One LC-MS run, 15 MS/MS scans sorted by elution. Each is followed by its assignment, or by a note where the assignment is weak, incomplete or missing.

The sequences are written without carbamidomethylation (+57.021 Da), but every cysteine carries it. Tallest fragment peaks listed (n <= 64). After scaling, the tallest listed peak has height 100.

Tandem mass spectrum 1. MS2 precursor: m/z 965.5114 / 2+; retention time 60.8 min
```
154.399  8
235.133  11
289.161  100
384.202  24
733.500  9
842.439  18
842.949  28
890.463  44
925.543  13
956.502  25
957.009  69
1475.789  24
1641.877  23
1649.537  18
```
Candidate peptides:
1) VFHAGTALKDGKVTTN(+0.98)GGR | probable, 90%
PTMs: deamidation on N16
Elemental formula: C83H136N26O27
Explained intensity: 89%
Backbone bonds with an ion: 6 of 18
Protein's organism: Pseudomonas putida
Measured neutral mass: 1929.008 Da
Fragment annotation: y3 at 289.161 | y9 at 890.463 | y15 at 1475.789 | y17++ at 842.439 | b3 at 384.202 | b9 at 925.543 | b16 at 1641.877 | parent-H2O++ at 956.502 | parent-NH3++ at 957.009 | y17++ M+1 at 842.949

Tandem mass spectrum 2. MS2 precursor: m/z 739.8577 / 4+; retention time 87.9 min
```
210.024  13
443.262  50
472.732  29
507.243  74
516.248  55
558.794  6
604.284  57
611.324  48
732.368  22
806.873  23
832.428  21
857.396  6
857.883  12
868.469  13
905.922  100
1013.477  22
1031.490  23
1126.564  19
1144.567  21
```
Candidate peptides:
1) ALSHPHSVDSLPTSANQEDHVSMAPAAGK selected as M+2 | probable, 90%
PTMs: none
Elemental formula: C124H196N38O44S
Explained intensity: 82%
Backbone bonds with an ion: 7 of 28
Protein's organism: Pseudomonas putida
Measured neutral mass: 2955.402 Da (M+2 peak)
Fragment annotation: y5 at 443.262 | y8 at 732.368 | y16++ at 806.873 | y17++ at 857.396 | y18++ at 905.922 | y18+++ at 604.284 | b9++ at 472.732 | b10 at 1031.490 | b10++ at 516.248 | b11 at 1144.567 | b10-H2O at 1013.477 | b10-H2O++ at 507.243 | b11-H2O at 1126.564

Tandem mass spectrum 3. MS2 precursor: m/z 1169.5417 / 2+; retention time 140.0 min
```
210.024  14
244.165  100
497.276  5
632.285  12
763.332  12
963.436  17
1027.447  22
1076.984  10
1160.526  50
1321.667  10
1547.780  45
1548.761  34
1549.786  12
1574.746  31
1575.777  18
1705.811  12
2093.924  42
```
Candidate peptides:
1) LAVEQGCEEGFRVVMNCNPK selected as M+1 | probable, 90%
PTMs: only the fixed ones
Elemental formula: C97H157N29O32S3
Explained intensity: 68%
Backbone bonds with an ion: 6 of 19
Protein's organism: Pseudomonas putida
Measured neutral mass: 2337.069 Da (M+1 peak)
Fragment annotation: y2 at 244.165 | y5 at 632.285 | y6 at 763.332 | y11 at 1321.667 | y17++ at 1027.447 | y18++ at 1076.984 | b14 at 1574.746 | b15 at 1705.811 | b18 at 2093.924 | parent-NH3++ at 1160.526

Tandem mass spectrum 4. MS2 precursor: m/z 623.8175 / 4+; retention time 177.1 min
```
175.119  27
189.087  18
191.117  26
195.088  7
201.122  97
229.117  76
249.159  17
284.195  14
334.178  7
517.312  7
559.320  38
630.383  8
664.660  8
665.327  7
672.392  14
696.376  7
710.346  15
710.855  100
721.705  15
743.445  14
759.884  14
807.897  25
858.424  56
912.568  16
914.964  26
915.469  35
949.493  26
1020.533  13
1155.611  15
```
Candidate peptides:
1) DTLGLYLTGHPIDEYETEIRR selected as M+1 | probable, 90%
PTMs: none
Elemental formula: C110H171N29O37
Explained intensity: 42%
Backbone bonds with an ion: 6 of 20
Protein's organism: Pseudomonas putida
Measured neutral mass: 2491.241 Da (M+1 peak)
Fragment annotation: y1 at 175.119 | y11++ at 710.855 | y13++ at 807.897 | y14++ at 858.424 | y15++ at 914.964 | y16+++ at 664.660 | a2 at 189.087 | internal-LGL at 284.195 | internal-GLY at 334.178 | y15++ M+1 at 915.469

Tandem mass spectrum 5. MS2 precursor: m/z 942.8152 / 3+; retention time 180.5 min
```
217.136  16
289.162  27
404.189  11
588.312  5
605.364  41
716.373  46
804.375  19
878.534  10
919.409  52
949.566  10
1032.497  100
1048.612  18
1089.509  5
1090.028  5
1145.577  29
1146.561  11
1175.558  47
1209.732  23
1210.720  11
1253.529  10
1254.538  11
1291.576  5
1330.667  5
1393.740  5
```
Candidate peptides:
1) GRVGPGQILAVDTETGQILDTDAIDNR selected as M+2 | likely, 75%
2) GRVGPGQILAVDTETGQ(+0.98)ILDTDAIDNR selected as M+1 | unlikely, 15%
Protein's organism: Pseudomonas putida
Measured neutral mass: 2825.424 Da (M+2 peak)
Fragment annotation (best match): y2 at 289.162 | y3 at 404.189 | y5 at 588.312 | y7 at 804.375 | y8 at 919.409 | y9 at 1032.497 | y10 at 1145.577 | y12 at 1330.667 | b9 at 878.534 | b10 at 949.566 | b11 at 1048.612 | b14 at 1393.740

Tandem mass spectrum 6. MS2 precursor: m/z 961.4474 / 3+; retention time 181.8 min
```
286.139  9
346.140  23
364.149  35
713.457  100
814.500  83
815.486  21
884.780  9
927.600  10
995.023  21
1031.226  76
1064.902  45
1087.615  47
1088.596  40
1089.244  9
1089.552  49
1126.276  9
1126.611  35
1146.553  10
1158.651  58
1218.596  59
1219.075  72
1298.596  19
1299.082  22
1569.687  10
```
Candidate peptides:
1) EGVCGSDGMNMNGKN(+0.98)GLACITPLSAVVK selected as M+2 | unlikely, 30%
2) EGVCGSDGMNMN(+0.98)GKNGLACITPLSAVVK selected as M+2 | unlikely, 25%
3) EGVCGSDGMN(+0.98)MNGKNGLACITPLSAVVK selected as M+2 | unlikely, 5%
Measured neutral mass: 2881.320 Da (M+2 peak)
Fragment annotation (best match): y7 at 713.457 | y8 at 814.500 | y10 at 1087.615 | y11 at 1158.651 | b3 at 286.139

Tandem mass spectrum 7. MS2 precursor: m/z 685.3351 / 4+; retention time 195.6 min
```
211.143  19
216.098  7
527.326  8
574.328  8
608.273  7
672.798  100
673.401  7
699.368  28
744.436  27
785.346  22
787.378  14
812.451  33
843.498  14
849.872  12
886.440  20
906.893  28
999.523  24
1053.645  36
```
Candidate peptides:
1) GNDRDEGRFPAEPQENILYFIEK selected as M+1 | possible, 50%
2) GNERDDGRFPAEPQENILYFIEK selected as M+1 | unlikely, 20%
3) GNDRDDARFPAEPQENILYFIEK selected as M+1 | unlikely, 20%
Measured neutral mass: 2737.311 Da (M+1 peak)
Fragment annotation (best match): y5 at 699.368 | y6 at 812.451 | b11++ at 608.273 | b12++ at 672.798 | b14++ at 785.346 | b15++ at 849.872 | b16++ at 906.893

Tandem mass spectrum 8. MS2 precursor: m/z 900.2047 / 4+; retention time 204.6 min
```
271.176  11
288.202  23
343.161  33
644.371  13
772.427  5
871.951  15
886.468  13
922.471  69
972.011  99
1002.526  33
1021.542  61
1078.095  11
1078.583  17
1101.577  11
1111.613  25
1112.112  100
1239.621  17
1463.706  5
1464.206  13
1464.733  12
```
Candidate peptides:
1) GGAISSVVPMVSHVDHTEHDVDILVTEQGLADLR selected as M+1 | possible, 60%
Measured neutral mass: 3596.790 Da (M+1 peak)
Fragment annotation: y2 at 288.202 | y6 at 644.371 | y7 at 772.427 | y9 at 1002.526 | y10 at 1101.577 | y26++ at 1463.706 | y2-NH3 at 271.176 | b24-H2O++ at 1239.621 | y26++ M+1 at 1464.206

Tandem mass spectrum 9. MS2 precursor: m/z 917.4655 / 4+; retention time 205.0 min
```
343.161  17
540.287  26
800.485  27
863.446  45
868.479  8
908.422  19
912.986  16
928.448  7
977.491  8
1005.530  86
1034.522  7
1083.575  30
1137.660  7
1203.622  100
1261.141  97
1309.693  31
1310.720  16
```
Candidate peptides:
1) ITASRPLEFCCYGVGQVSESIGDSHIGILEQLK selected as M+3 | probable, 90%
PTMs: only the fixed ones
Elemental formula: C159H255N43O52S2
Explained intensity: 46%
Backbone bonds with an ion: 8 of 32
Protein's organism: Pseudomonas putida
Measured neutral mass: 3665.833 Da (M+3 peak)
Fragment annotation: y7 at 800.485 | y10 at 1137.660 | y12 at 1309.693 | y16++ at 863.446 | y17++ at 912.986 | y19++ at 1005.530 | y21++ at 1083.575 | b8 at 868.479

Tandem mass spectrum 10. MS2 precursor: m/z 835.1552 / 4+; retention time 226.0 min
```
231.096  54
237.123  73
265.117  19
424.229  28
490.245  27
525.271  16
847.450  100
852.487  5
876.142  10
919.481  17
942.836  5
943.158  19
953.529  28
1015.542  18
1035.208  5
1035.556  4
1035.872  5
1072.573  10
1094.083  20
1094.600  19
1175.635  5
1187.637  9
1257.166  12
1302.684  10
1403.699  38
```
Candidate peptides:
1) MQAAKPLYDYPKYWAECFGPAPFLPMSR selected as M+3 | possible, 60%
Measured neutral mass: 3336.592 Da (M+3 peak)
Fragment annotation: y4 at 490.245 | y7 at 847.450 | y7++ at 424.229 | y9 at 1015.542 | y10 at 1072.573

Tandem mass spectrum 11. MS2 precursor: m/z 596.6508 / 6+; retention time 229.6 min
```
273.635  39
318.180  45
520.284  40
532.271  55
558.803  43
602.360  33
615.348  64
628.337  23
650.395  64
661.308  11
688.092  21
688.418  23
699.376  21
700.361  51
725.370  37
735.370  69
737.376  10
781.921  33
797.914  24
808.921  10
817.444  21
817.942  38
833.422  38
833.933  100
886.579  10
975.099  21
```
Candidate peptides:
1) PVPHDLLADLHVTADAFQALMDKDQGLHKLHK selected as M+1 | possible, 60%
Measured neutral mass: 3573.861 Da (M+1 peak)
Fragment annotation: y10++ at 602.360 | y12++ at 725.370 | y13++ at 781.921 | y14++ at 817.444 | b5++ at 273.635 | b15++ at 797.914 | b15+++ at 532.271 | b16++ at 833.422 | y14-NH3++ at 808.921 | y14++ M+1 at 817.942

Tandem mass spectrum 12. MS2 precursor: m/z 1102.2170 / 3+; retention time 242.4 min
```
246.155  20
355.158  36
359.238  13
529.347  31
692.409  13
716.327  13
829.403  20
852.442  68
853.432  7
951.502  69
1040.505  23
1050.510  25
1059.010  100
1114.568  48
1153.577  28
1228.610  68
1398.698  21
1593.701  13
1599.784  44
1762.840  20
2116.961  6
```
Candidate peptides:
1) EM(+15.99)GEVGLLGATIPEQYGGSGLNYVCYGLIAR selected as M+1 | probable, 85%
2) EMGEVGLLGATIP(+15.99)EQYGGSGLNYVCYGLIAR selected as M+1 | unlikely, 5%
PTMs: oxidation on M2
Elemental formula: C145H227N37O47S2
Explained intensity: 84%
Backbone bonds with an ion: 12 of 30
Protein's organism: Pseudomonas putida
Measured neutral mass: 3303.629 Da (M+1 peak)
Fragment annotation (best match): y2 at 246.155 | y3 at 359.238 | y5 at 529.347 | y6 at 692.409 | y7 at 852.442 | y8 at 951.502 | y9 at 1114.568 | y10 at 1228.610 | y12 at 1398.698 | y15 at 1599.784 | y16 at 1762.840 | y19++ at 1059.010 | y19-NH3++ at 1050.510 | internal-PEQ at 355.158

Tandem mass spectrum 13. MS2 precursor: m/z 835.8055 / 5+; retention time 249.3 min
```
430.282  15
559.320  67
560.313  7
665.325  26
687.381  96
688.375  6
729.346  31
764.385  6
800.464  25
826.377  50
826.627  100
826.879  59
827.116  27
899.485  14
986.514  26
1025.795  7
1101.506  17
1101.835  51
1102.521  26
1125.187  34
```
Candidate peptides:
1) DHADLLPCKADWEQELHEAERQSDVTLDALQEALAR selected as M+2 | possible, 60%
Measured neutral mass: 4173.991 Da (M+2 peak)
Fragment annotation: y4 at 430.282 | y5 at 559.320 | y6 at 687.381 | y7 at 800.464 | b6 at 665.325 | b28+++ at 1101.506 | b29+++ at 1125.187 | b28+++ M+1 at 1101.835

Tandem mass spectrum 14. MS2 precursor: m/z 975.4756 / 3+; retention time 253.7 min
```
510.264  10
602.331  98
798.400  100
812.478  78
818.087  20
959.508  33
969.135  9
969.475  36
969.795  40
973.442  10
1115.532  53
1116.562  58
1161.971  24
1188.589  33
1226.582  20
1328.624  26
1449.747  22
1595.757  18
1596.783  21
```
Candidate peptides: unidentified
Measured neutral mass: 2923.405 Da

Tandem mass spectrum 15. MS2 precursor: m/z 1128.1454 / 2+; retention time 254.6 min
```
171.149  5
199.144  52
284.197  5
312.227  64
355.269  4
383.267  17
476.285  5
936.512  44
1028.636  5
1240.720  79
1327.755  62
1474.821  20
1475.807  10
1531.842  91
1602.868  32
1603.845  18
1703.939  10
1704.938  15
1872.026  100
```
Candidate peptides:
1) VVLAPATAGFSPDVQVLLSITR selected as M+1 | confident, 99%
PTMs: none
Elemental formula: C103H172N26O30
Explained intensity: 96%
Backbone bonds with an ion: 11 of 21
Protein's organism: Pseudomonas putida
Measured neutral mass: 2254.276 Da (M+1 peak)
Fragment annotation: y4 at 476.285 | y9 at 1028.636 | y11 at 1240.720 | y12 at 1327.755 | y13 at 1474.821 | y14 at 1531.842 | y15 at 1602.868 | y16 at 1703.939 | y18 at 1872.026 | y18++ at 936.512 | b2 at 199.144 | b3 at 312.227 | b4 at 383.267 | a2 at 171.149 | a4 at 355.269 | internal-VLA at 284.197 | y16 M+1 at 1704.938

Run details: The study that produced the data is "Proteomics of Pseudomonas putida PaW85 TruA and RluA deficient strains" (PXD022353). Origin (species): Pseudomonas putida KT2440. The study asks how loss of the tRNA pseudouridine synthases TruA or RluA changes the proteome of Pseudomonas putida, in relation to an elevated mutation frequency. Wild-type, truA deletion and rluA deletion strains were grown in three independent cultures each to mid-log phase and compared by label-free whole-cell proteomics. Sample conditions: strain: PaW85 (KT2440 isogenic); material: whole cells; genotype: truA deletion; medium: M9 glucose + casamino acids; time: mid-log phase. Proteins were subjected to digestion with trypsin. The mass spectrometer was LTQ Orbitrap XL.